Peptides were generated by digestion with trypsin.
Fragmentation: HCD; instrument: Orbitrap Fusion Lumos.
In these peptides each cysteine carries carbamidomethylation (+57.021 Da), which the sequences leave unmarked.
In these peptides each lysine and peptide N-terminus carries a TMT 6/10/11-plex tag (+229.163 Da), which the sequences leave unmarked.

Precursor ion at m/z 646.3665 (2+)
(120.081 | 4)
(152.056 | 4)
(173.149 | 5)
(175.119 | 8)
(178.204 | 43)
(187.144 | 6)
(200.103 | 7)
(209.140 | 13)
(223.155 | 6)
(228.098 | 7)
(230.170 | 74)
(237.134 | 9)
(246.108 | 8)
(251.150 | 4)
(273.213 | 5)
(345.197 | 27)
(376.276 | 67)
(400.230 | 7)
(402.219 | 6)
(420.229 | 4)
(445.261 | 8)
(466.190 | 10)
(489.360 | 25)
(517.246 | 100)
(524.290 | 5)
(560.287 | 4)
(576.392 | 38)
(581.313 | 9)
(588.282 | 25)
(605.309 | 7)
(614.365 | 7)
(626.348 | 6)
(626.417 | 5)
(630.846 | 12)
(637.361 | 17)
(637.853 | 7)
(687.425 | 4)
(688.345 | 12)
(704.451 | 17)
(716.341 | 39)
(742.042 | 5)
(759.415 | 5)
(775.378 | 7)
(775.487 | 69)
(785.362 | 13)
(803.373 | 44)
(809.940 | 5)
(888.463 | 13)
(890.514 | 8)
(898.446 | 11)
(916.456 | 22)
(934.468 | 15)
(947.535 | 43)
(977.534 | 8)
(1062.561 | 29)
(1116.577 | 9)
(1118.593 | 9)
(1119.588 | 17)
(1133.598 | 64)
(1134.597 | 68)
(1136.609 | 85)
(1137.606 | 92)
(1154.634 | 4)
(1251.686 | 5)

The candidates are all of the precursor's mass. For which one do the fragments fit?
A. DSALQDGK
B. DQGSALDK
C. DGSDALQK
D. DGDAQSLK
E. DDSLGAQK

Candidate D: DGDAQSLK.

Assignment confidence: 99%
Interpreted peaks: int AQ at 200.103 | whole tag at 230.170 | b1 at 345.197 | y1 at 376.276 | b2 at 402.219 | y2 at 489.360 | b3 at 517.246 | a4 at 560.287 | y3 at 576.392 | b4 at 588.282 | precursor-H2O²⁺ at 637.361 | precursor-NH3²⁺ at 637.853 | y4-NH3 at 687.425 | a5 at 688.345 | y4 at 704.451 | b5 at 716.341 | a6 at 775.378 | y5 at 775.487 | b6-H2O at 785.362 | b6 at 803.373 | a7 at 888.463 | y6 at 890.514 | b7-H2O at 898.446 | b7 at 916.456 | y7 at 947.535